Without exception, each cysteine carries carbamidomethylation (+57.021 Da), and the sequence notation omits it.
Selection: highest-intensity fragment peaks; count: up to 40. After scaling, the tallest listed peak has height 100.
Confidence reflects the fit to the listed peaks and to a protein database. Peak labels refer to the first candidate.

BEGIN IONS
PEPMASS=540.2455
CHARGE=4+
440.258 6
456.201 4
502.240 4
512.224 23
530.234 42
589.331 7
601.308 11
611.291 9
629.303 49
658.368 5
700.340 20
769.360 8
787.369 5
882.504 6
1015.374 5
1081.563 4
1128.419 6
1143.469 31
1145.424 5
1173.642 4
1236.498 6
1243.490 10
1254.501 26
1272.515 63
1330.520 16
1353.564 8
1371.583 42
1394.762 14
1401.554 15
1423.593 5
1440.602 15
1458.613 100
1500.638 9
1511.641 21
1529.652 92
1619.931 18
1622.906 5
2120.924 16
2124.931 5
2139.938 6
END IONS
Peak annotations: 1458.613 -> y14; 1529.652 -> y15; 1272.515 -> y12; 629.303 -> b6; 1371.583 -> b14; 530.234 -> b5; 1254.501 -> y12-H2O; 512.224 -> b5-H2O; 1511.641 -> y15-H2O; 700.340 -> b7; 1440.602 -> y14-H2O; 601.308 -> a6; 611.291 -> b6-H2O; 1353.564 -> b14-H2O; 769.360 -> b8-H2O; 440.258 -> y4; 787.369 -> b8; 658.368 -> y6; 502.240 -> a5
Peptide: HTFSGVASVESSSGEAFHVGK plus a potassium ion in place of a proton (+37.956 Da), site not determined - tentative

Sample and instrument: The sample was taken from Homo sapiens. Sample details: strain: Caco-2; material: cells. Protein cleavage by trypsin. Run on Q Exactive. Note that fragments of known charge are reported as if singly charged.